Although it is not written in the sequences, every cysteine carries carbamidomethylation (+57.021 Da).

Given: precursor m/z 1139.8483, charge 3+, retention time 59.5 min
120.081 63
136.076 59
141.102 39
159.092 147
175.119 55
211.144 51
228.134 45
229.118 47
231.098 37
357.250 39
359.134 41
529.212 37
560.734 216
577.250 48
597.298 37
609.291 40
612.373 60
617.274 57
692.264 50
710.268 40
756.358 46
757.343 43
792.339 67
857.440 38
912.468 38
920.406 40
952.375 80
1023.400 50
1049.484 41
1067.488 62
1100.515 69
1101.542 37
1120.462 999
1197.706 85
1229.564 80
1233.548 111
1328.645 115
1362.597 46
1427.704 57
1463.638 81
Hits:
#1 YSWSGEPLFLTCPTSEVTELPACSQCGGQR, strong, 90%
PTMs: only the fixed ones
Chemical formula: C146H221N39O50S3
Monoisotopic mass: 3416.5112 Da
Share of listed intensity explained: 72%
Bond coverage: 12 of 29
Organism: Homo sapiens
Neutral mass: 3416.523 Da
Stretches of unproven order: Y1-E6, P7-L8, L10-V17, S24-Q25, C26-Q29
Peak assignments:
y1 +R: 175.119
y5: 577.250
y7 +SQ: 792.339
y8 +C: 952.375
y9 +A: 1023.400
y10 +P: 1120.462
y10^2: 560.734
y11 +L: 1233.548
y11^2: 617.274
y12 +E: 1362.597
y13 +T: 1463.638
b6: 710.268
b8 +PL: 920.406
b9 +F: 1067.488
b6-18: 692.264
b9-18: 1049.484
internal PL: 211.144
internal EV: 229.118
internal TE: 231.098
immonium F: 120.081
immonium Y: 136.076
immonium W: 159.092

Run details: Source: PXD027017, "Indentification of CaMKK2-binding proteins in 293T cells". The biological source of the sample is Homo sapiens. The sample: strain: HEK293T; material: cells; genotype: Flag empty vector; treatment: pull-down control (Flag empty vector); extract: anti-Flag immunoprecipitate. Enzyme: trypsin. The instrument in this experiment was Q Exactive; ions were fragmented by HCD.